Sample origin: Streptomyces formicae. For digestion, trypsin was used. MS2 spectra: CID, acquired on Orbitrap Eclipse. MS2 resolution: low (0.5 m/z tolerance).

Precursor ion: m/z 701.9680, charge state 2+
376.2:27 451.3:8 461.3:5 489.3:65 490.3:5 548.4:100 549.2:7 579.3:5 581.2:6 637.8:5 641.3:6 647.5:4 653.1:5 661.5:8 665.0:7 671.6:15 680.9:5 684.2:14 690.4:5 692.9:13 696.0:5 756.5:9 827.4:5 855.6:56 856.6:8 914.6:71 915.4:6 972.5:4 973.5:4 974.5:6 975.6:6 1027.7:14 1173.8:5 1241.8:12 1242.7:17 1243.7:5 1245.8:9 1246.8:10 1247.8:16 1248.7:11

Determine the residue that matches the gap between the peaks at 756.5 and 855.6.
Observed difference: 99.1. Matching residue: valine (V). Residue mass: 99.1.

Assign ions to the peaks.
451.3 (y(1)); 548.4 (y(2)); 647.5 (y(3)); 914.6 (y(6)); 1027.7 (y(7)); 376.2 (b(1)); 489.3 (b(2)); 756.5 (b(5)); 855.6 (b(6)); 461.3 (a(2)); 671.6 (a(4)); 692.9 (precursor-H2O 2+); 490.3 (b(2) 13C); 549.2 (y(2) 13C); 856.6 (b(6) 13C); 915.4 (y(6) 13C)

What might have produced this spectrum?
[TMTpro]-ALPIGVPK[TMTpro] (fairly high); [TMTpro]-ALPLGVPK[TMTpro] (very low)